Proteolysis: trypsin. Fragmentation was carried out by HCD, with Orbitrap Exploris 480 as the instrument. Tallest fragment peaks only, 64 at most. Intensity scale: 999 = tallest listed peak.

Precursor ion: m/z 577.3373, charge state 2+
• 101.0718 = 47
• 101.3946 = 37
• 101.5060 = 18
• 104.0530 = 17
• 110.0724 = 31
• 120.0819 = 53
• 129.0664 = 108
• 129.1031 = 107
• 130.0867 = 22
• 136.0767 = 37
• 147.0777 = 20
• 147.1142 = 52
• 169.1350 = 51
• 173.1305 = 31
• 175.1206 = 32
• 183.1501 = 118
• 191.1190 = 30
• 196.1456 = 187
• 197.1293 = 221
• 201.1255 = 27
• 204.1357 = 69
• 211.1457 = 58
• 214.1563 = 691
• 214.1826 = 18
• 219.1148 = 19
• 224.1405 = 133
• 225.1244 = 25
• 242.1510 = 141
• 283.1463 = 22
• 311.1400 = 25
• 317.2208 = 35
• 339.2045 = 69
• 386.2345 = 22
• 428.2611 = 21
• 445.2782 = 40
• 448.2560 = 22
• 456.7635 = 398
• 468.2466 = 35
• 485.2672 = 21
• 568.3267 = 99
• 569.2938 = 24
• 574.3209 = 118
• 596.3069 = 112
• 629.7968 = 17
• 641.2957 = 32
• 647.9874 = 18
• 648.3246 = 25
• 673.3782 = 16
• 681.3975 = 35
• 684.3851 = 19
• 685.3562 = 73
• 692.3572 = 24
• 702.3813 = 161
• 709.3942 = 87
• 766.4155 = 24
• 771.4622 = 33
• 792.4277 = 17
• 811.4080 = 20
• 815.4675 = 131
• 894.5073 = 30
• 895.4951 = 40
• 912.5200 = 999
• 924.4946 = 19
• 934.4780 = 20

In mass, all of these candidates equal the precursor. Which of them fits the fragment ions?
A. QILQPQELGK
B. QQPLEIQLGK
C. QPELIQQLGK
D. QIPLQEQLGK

D
b and y ions that find a matching peak: 7 for A, 6 for B, 6 for C and 12 for D.

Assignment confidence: 99%
Ions assigned: y1+ 147.11 | y2+ 204.14 | y3+ 317.22 | y4+ 445.28 | y5+ 574.32 | y6+ 702.38 | y7+ 815.47 | y8+ 912.52 | y8++ 456.76 | b2+ 242.15 | b3+ 339.20 | b6+ 709.39 | y1-H2O+ 129.10 | y1-NH3+ 130.09 | y6-NH3+ 685.36 | y8-H2O+ 894.51 | y8-NH3+ 895.50 | b2-H2O+ 224.14 | b2-NH3+ 225.12 | a1+ 101.07 | a2+ 214.16 | a6+ 681.40 | parent-H2O++ 568.33 | internal-IP-CO 183.15 | internal-IP 211.15 | internal-PLQE 468.25 | internal-PLQEQ 596.31